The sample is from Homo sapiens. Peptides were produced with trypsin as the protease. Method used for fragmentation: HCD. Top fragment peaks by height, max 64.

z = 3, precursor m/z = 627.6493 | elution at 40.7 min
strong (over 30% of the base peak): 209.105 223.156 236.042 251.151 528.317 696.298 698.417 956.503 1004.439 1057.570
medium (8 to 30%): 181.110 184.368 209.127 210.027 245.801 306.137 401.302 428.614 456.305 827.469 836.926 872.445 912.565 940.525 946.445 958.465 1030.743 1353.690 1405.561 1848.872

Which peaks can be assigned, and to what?
528.317 is y5, 698.417 is y7 +GL, 827.469 is y8 +E, 956.503 is y9 +E, 836.926 is y15++, 872.445 is y16++ +A, 209.105 is b2 +HA, 696.298 is b6, 181.110 is a2

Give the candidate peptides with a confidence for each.
* HATEQEKTEEGLGPNIK, very high

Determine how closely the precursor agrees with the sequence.
Computed m/z 627.6498, giving -0.8 ppm error.